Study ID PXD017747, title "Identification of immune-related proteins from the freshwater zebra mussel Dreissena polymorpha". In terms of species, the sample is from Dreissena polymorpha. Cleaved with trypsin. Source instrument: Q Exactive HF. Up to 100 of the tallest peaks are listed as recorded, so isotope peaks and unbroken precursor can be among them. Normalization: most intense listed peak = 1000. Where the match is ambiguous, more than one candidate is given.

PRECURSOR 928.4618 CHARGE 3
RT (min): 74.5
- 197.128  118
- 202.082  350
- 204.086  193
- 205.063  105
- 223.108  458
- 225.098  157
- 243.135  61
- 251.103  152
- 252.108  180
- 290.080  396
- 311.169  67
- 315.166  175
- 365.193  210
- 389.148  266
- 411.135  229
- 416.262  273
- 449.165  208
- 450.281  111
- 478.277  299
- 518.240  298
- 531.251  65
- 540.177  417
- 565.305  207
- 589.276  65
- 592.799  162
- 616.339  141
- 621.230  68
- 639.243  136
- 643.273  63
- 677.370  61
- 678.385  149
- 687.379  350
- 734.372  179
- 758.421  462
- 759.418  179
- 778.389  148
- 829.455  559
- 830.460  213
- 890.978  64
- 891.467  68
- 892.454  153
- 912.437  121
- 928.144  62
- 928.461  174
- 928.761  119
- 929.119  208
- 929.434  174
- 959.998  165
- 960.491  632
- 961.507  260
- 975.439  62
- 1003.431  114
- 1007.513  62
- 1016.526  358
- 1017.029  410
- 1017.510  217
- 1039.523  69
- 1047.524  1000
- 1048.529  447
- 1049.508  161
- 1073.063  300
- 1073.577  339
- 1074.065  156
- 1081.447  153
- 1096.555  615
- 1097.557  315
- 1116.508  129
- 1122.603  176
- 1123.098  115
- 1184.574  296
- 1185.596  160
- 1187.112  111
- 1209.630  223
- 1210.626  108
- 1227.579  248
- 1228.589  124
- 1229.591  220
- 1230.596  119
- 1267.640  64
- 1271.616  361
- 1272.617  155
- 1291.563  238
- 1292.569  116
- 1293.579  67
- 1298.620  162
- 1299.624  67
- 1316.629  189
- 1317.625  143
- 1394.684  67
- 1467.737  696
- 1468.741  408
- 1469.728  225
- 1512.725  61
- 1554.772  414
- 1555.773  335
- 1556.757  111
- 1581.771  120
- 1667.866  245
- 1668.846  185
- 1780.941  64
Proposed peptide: no reliable match